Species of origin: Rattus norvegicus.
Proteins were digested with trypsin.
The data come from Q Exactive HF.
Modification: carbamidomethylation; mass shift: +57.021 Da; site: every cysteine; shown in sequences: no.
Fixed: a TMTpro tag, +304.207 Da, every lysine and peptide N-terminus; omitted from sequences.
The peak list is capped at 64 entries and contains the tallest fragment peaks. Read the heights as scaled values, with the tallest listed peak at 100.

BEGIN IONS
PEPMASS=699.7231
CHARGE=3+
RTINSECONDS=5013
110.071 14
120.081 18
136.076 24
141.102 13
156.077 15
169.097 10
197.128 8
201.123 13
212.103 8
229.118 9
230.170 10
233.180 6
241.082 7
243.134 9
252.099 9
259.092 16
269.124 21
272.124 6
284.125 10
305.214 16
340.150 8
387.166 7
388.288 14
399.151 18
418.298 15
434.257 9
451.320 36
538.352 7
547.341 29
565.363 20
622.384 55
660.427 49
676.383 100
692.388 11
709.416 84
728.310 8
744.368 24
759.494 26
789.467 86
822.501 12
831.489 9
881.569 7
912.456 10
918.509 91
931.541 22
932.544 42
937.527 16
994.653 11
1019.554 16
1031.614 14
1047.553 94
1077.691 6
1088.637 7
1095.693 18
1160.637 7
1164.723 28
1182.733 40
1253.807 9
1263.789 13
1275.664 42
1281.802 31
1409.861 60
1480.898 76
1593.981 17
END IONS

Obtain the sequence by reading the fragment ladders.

Since the precursor at m/z 699.7231 has charge 3+, its neutral mass is 2096.147 Da.

y series (read from the C-terminus; start 19.018, water plus a proton):
y1 451.320: +432.302 = K(+304.21)
y2 565.363: +114.043 = N
y3 622.384: +57.021 = G
y4 709.416: +87.032 = S
y5 822.501: +113.085 = L/I
y6 937.527: +115.026 = D
Delta mass, final y ion to intact peptide (MH+): 1159.63 = an unassigned stretch

b series, N-terminal residue first, counted from a proton (1.007):
b1 418.298: +417.291 = L/I with the terminal +304.21
b2 547.341: +129.043 = E
b3 676.383: +129.042 = E
b4 789.467: +113.084 = L/I
b5 918.509: +129.042 = E
b6 1047.553: +129.044 = E
b7 1160.637: +113.084 = L/I
b8 1275.664: +115.027 = D

Answer: the peptide is LEELEEIDISGNK, with calculated mass 2096.150 Da. Caveat: nothing in these steps tells L from I.

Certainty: 0.99
Peak annotations: b3 = 676.383, b6 = 1047.553, b5 = 918.509, b4 = 789.467, y4 = 709.416, y3 = 622.384, b8 = 1275.664, y1 = 451.320, b2 = 547.341, y2 = 565.363, tag ion = 305.214, a6 = 1019.554, internal EE = 259.092, y6 = 937.527, b1 = 418.298, internal IS = 201.123, y5 = 822.501, y4-NH3 = 692.388, internal ID = 229.118, internal EL = 243.134, internal EE-H2O = 241.082, b7 = 1160.637